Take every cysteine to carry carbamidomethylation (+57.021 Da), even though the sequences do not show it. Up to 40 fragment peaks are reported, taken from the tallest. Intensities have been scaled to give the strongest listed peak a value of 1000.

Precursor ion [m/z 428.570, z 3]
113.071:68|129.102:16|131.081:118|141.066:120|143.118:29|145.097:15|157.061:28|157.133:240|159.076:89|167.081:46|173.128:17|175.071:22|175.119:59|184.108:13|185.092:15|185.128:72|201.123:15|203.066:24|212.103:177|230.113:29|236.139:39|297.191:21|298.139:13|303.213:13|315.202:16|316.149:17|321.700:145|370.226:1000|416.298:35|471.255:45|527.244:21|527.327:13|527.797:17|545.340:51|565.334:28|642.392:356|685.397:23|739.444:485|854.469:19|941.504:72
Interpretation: GTAISDPPELKR
Chance of being right: 0.99
PTMs: none
Matched intensity: 91%
Precursor neutral mass: 1282.688 Da
Labelled peaks: {"y6 2+": 370.226, "y6": 739.444, "y5": 642.392, "internal-AI-CO": 157.133, "b3-H2O": 212.103, "y5 2+": 321.700, "b2-H2O": 141.066, "a2": 131.081, "b2": 159.076, "y8": 941.504, "internal-AI": 185.128, "y1": 175.119, "y4": 545.340, "y8 2+": 471.255, "y3": 416.298, "b3": 230.113, "internal-PPELK": 565.334, "internal-SD": 203.066, "internal-SD-CO": 175.071, "b6-H2O": 527.244, "y7": 854.469, "y9 2+": 527.797, "internal-IS-CO": 173.128, "internal-ISD": 316.149, "internal-IS": 201.123, "internal-ISD-H2O": 298.139, "y2": 303.213, "y4-H2O": 527.327}

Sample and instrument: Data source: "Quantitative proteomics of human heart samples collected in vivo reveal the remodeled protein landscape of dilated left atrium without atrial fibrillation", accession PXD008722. Source species: Homo sapiens. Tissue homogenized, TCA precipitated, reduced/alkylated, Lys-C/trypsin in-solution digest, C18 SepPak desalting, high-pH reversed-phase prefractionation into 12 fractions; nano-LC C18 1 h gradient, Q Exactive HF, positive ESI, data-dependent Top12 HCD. Recorded for this sample: material: right atrium biopsy; clinical group: mitral valve regurgitation; fraction: 9. The peptides come from proteins digested with trypsin. For these spectra the fragmentation method was HCD.